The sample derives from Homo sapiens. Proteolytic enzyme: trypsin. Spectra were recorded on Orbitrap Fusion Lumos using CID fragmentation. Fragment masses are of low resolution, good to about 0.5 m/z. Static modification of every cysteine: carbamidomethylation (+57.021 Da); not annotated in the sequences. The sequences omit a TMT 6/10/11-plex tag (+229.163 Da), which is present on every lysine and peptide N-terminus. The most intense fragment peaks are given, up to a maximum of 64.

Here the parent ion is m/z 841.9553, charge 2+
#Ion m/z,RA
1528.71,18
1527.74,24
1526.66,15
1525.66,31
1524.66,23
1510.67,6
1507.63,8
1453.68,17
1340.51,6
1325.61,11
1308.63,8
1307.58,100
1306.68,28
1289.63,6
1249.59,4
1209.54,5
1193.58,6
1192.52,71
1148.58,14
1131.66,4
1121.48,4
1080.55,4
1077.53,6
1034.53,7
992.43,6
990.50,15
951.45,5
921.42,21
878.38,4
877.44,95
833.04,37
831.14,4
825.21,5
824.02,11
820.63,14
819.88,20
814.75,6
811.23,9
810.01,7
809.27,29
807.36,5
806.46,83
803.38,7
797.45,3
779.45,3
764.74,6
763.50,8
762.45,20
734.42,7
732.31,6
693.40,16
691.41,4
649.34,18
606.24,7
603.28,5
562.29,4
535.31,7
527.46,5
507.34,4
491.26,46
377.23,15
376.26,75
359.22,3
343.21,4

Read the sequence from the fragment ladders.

Neutral mass 1681.896 Da (precursor m/z 841.9553, 2+).

y series | from C-terminus | start H2O + H+ (19.018):
y1 376.26: +357.24 = K(+229.16)
y2 491.26: +115.00 = D
y3 606.24: +114.98 = D
y4 693.40: +87.16 = S
y5 806.46: +113.06 = L/I
y6 921.42: +114.96 = D
y7 1034.53: +113.11 = L/I
y8 1148.58: +114.05 = N
y9 1249.59: +101.01 = T
y10 1306.68: +57.09 = G
MH+ - last y ion: 376.22 = F with the terminal +229.16

Series: b; read from: N-terminus; start: a proton (1.007):
b1 377.23: +376.22 = F with the terminal +229.16
b3 535.31: +158.08 = possibly A + S, or G + T
b4 649.34: +114.03 = N
b5 762.45: +113.11 = L/I
b6 877.44: +114.99 = D
b7 990.50: +113.06 = L/I
b8 1077.53: +87.03 = S
b9 1192.52: +114.99 = D
b10 1307.58: +115.06 = D
Remainder from the last b ion to MH+ minus water: 357.31 = K(+229.16)

The peptide in the match is FGTNIDLSDDK, at 1681.893 Da by calculation. The ladders do not distinguish L from I.

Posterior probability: 99%
Fragment ions:
| m/z | ion |
|---|---|
| 376.26 | y1 |
| 491.26 | y2 |
| 606.24 | y3 |
| 693.40 | y4 |
| 806.46 | y5 |
| 921.42 | y6 |
| 1034.53 | y7 |
| 1148.58 | y8 |
| 1249.59 | y9 |
| 1306.68 | y10 |
| 377.23 | b1 |
| 535.31 | b3 |
| 649.34 | b4 |
| 762.45 | b5 |
| 877.44 | b6 |
| 990.50 | b7 |
| 1077.53 | b8 |
| 1192.52 | b9 |
| 1307.58 | b10 |
| 359.22 | y1-NH3 |
| 507.34 | a3 |
| 734.42 | a5 |
| 833.04 | parent-H2O(2+) |
| 763.50 | b5 isotope |
| 807.36 | y5 isotope |
| 878.38 | b6 isotope |
| 1193.58 | b9 isotope |
| 1308.63 | b10 isotope |